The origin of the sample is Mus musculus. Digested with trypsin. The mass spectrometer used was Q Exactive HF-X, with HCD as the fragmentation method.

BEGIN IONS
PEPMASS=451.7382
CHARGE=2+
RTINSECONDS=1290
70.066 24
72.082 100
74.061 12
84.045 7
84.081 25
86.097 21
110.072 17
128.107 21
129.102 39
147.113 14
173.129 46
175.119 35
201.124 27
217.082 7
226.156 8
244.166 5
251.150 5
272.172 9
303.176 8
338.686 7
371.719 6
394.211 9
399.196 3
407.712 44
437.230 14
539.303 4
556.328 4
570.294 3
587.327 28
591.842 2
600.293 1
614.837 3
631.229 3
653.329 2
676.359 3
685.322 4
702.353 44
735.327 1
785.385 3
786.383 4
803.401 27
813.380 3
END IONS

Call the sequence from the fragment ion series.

The precursor has m/z 451.7382 and charge 2+, which gives a neutral mass of 901.462 Da.

y series, C-terminal residue first, counted from water plus a proton (19.018):
y1 175.119: +156.101 = R
y2 303.176: +128.057 = Q
y 587.327: +284.151 = possibly Q + R (order not shown)
y 702.353: +115.026 = D
y 803.401: +101.048 = T
Interval from the last y ion to the full peptide (MH+): 99.07 = V

Start at 1.007 (a proton) and follow the b series from the N-terminus:
b2 201.124: +200.117 = possibly L/I + S, or T + V (order not shown)
b 600.293: +399.169 = residues left unassigned
MH+ less water exceeds the last b ion by 284.17, corresponding to possibly Q + R (order not shown)

Result: VTD(284.151 Da)QR, incomplete where a mass is shown.

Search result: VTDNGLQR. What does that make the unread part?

NGL accounts for the 284.151 gap (calc. 284.148).
Calculated mass 901.462 Da; observed 901.462 Da.

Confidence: 99%
Peak annotations:
immonium V 72.082
a2 173.129
y6 702.353
y1 175.119
y5 587.327
y7 803.401
b2 201.124
immonium L/I 86.097
immonium T 74.061
y2 303.176
immonium Q-NH3 84.045
internal-TD 217.082
y6-NH3 685.322
y5-NH3 570.294
y7-H2O 785.385
b6 600.293